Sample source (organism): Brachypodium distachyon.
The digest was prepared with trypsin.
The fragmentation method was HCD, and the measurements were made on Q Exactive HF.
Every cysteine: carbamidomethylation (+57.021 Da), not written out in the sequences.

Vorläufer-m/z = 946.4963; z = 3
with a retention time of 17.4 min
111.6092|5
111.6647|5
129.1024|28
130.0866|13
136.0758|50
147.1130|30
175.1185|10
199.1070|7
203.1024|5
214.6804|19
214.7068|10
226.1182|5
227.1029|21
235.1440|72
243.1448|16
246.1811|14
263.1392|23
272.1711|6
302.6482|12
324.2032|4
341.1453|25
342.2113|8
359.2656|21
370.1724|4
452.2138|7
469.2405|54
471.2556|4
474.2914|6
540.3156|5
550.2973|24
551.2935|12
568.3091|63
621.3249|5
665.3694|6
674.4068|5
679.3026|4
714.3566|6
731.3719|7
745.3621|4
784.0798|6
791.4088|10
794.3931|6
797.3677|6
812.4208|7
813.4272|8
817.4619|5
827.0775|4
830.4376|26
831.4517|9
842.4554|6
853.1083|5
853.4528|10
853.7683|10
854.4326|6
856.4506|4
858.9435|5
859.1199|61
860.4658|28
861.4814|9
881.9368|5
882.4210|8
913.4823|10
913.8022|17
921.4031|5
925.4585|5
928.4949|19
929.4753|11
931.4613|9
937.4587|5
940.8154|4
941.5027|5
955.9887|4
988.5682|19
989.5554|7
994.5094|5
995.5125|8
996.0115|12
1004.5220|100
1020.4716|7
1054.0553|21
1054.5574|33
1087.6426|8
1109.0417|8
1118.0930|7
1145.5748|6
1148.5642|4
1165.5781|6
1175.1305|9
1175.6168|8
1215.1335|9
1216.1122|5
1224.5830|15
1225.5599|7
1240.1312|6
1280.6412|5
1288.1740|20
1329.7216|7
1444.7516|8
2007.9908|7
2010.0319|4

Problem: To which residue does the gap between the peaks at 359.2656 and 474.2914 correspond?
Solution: The gap comes to 115.0258. The residue that fits is aspartate (D), residue mass 115.0269.

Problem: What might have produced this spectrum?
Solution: VYPENKVPSLEHDNQVKGESLDLVK (0.99)

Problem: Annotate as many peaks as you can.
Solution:
mz,ion
129.10,y(1)-18
130.09,y(1)-17
136.08,Imm-Y
147.11,y(1)
199.11,internal PE-28
227.10,internal PE
235.14,a(2)
243.14,internal NK
246.18,y(2)
263.14,b(2)
341.15,internal PEN
342.21,internal NKV
359.27,y(3)
469.24,internal PENK
471.26,internal ENKV
474.29,y(4)
568.31,internal PENKV
665.37,y(12)(2+)
674.41,y(6)
679.30,internal PSLEHD
731.37,b(6)
791.41,y(14)(2+)
812.42,b(7)-18
830.44,b(7)
842.46,y(8)-18
859.12,y(23)(3+)
860.47,y(8)
925.46,b(16)(2+)
940.82,precursor-17(3+)
955.99,y(17)(2+)
988.57,y(9)
995.51,y(18)-18(2+)
996.01,y(18)-17(2+)
1004.52,y(18)(2+)
1054.06,y(19)(2+)
1054.56,y(19)(2+) iso1
1087.64,y(10)
1118.09,y(20)(2+)
1175.13,y(21)(2+)
1288.17,y(23)(2+)
1329.72,y(12)
1444.75,y(13)